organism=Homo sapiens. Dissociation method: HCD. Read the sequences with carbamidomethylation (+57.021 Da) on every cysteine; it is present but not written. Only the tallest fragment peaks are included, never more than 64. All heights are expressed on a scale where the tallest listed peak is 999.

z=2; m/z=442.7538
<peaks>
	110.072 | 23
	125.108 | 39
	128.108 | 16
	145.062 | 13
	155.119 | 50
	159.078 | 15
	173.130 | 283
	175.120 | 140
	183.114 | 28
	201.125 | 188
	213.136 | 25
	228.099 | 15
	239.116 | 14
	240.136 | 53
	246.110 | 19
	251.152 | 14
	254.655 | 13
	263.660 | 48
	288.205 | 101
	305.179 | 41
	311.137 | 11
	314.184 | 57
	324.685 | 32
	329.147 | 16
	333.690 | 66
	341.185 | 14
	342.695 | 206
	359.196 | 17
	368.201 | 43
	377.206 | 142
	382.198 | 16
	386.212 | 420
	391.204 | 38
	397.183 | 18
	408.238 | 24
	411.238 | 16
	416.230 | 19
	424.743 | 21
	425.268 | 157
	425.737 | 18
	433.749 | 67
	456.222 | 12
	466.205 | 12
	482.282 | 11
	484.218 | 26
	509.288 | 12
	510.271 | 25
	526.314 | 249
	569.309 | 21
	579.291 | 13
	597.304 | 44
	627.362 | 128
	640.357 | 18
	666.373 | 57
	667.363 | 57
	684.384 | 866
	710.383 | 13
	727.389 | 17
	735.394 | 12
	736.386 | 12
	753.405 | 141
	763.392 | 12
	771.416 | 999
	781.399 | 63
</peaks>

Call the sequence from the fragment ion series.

Precursor m/z 442.7538, charge 2+, neutral mass 883.493 Da.

Start at 19.018 (water plus a proton) and follow the y series from the C-terminus:
y1 175.120: +156.102 = R
y2 288.205: +113.085 = L/I
y3 425.268: +137.063 = H
y4 526.314: +101.046 = T
y5 627.362: +101.048 = T
y6 684.384: +57.022 = G
y7 771.416: +87.032 = S
Intact peptide (MH+) less the final y ion: 113.08 = L/I

b ladder (N-terminus first), start = proton (1.007):
b2 201.125: +200.118 = a mass that would fit L/I + S, or T + V
b4 359.196: +158.071 = a mass that would fit A + S, or G + T
b6 597.304: +238.108 = a mass that would fit H + T
b7 710.383: +113.079 = L/I
Subtract the last b ion from the whole peptide (MH+, less water): 156.11 = R

The assignment is LSGTTHIR, and calculation gives its mass as 883.488 Da. These steps cannot tell L from I.

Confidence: 0.99
What each peak is: 110.072 -> H immonium, 145.062 -> internal-SG, 159.078 -> internal-GT, 173.130 -> a(2)+, 175.120 -> y(1)+, 183.114 -> b(2)-H2O+, 201.125 -> b(2)+, 228.099 -> internal-SGT-H2O, 239.116 -> internal-TH, 240.136 -> b(3)-H2O+, 246.110 -> internal-SGT, 251.152 -> internal-HI, 254.655 -> y(4)-H2O++, 263.660 -> y(4)++, 288.205 -> y(2)+, 305.179 -> y(5)-H2O++, 314.184 -> y(5)++, 333.690 -> y(6)-H2O++, 341.185 -> b(4)-H2O+, 342.695 -> y(6)++, 359.196 -> b(4)+, 377.206 -> y(7)-H2O++, 386.212 -> y(7)++, 397.183 -> internal-GTTH, 408.238 -> y(3)-NH3+, 425.268 -> y(3)+, 433.749 -> prec-H2O++, 509.288 -> y(4)-NH3+, 526.314 -> y(4)+, 569.309 -> a(6)+, 579.291 -> b(6)-H2O+, 597.304 -> b(6)+, 627.362 -> y(5)+, 666.373 -> y(6)-H2O+, 667.363 -> y(6)-NH3+, 684.384 -> y(6)+, 710.383 -> b(7)+, 753.405 -> y(7)-H2O+, 771.416 -> y(7)+